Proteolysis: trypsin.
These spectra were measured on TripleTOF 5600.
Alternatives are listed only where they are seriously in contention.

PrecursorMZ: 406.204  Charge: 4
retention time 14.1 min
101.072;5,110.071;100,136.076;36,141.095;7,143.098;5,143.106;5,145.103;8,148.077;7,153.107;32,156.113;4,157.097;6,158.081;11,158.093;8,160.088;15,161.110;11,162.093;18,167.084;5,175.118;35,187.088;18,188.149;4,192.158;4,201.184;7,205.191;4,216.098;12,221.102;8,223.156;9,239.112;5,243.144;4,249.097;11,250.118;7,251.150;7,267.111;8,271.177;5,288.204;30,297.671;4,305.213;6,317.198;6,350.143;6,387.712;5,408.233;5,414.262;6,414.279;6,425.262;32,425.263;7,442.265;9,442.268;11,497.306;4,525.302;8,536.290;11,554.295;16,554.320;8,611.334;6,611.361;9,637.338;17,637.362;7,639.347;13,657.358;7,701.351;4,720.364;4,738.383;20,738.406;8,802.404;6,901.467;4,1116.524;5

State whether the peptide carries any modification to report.
Yes. The peptide carries the following: an iTRAQ 8-plex tag on the N-terminus and oxidation on M6.

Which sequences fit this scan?
#1 [iTRAQ8plex]-HTNYTM[Oxidation]EHIR	very strong

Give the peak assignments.
110.071 imm(H), 136.076 imm(Y), 175.118 y1, 425.262 y3, 288.204 y2, 738.383 y6-CH4SO, 637.338 y5-CH4SO, 554.295 y4, 639.347 b3-H2O, 216.098 internal TN, 442.268 b1, 536.290 y4-H2O, 223.156 internal HI-CO, 525.302 b2-H2O, 158.093 y1-NH3, 657.358 b3, 251.150 internal HI, 414.279 a1, 305.213 whole tag, 802.404 b4-H2O, 271.177 y2-NH3, 408.233 y3-NH3, 701.351 y5

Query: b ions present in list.
b1 and b3.

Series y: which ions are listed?
y1, y2, y3, y4 and y5.

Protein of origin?
Actinin alpha 4 (ACTN4, A0ABI8AA22), residues 837 to 846 (not unique: other genes encoding it, 2).